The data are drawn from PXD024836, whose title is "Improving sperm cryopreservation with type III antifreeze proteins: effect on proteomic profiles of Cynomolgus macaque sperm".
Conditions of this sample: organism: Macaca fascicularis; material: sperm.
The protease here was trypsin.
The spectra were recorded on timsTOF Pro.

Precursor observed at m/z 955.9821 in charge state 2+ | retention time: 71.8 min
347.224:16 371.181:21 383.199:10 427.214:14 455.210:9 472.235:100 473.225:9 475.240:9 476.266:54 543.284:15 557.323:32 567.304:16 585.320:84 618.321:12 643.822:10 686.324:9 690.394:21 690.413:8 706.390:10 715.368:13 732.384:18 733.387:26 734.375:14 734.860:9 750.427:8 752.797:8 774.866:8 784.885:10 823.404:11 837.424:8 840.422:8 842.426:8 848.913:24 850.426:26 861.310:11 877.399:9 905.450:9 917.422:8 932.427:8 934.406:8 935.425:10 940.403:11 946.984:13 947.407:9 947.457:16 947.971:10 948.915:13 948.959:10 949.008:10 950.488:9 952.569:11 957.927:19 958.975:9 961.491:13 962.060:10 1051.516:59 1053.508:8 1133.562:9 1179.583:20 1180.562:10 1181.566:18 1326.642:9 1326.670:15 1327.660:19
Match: TLQEIFQTEMTIESIK
How sure: confident
Modified residues: none
Molecular formula: C84H139N19O29S
Calculated mass: 1909.9707 Da
Precursor error: -11.0 ppm
Matched intensity: 54%
Precursor neutral mass: 1909.950 Da
Order not fixed by the main ion series: E9-M10, T11-I12, S14-K16
Labelled peaks: 472.24 (b4), 585.32 (b5), 1051.52 (y9), 476.27 (y4), 557.32 (a5), 848.91 (y14^2), 690.39 (y6), 1179.58 (y10), 732.38 (b6), 347.22 (y3), 567.30 (b5-18), 947.46 (parent-17^2), 1326.67 (y11), 946.98 (parent-18^2), 715.37 (b6-17), 961.49 (b8), 784.89 (y13^2), 950.49 (y8), 905.45 (y15^2), 455.21 (b4-17), 840.42 (y14-17^2), 842.43 (b7-18)